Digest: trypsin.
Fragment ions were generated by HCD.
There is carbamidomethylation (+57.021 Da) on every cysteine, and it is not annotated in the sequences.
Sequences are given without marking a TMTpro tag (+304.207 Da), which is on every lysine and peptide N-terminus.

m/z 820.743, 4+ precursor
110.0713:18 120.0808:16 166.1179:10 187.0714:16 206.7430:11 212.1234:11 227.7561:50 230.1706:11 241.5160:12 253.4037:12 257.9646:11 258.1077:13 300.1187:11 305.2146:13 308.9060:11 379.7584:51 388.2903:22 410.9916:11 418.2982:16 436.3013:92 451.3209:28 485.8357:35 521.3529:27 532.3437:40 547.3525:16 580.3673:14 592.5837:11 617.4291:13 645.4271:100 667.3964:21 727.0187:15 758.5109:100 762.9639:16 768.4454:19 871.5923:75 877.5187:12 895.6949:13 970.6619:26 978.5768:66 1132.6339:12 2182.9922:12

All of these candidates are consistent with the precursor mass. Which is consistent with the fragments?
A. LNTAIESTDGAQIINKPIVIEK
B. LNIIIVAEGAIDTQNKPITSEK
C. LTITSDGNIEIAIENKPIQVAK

(B)
Totals of matched b and y ions: 4 for A, 13 for B and 2 for C.

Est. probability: 99%
Peak assignments: {"internal EG": 187.0714, "internal AEG": 258.1077, "tag ion": 305.2146, "b1": 418.2982, "y1": 451.3209, "b2": 532.3437, "internal NK": 547.3525, "y2": 580.3673, "a3": 617.4291, "b3": 645.4271, "y3": 667.3964, "b4": 758.5109, "y8++": 762.9639, "y4": 768.4454, "b5": 871.5923, "y10++": 877.5187, "b6": 970.6619, "y6": 978.5768}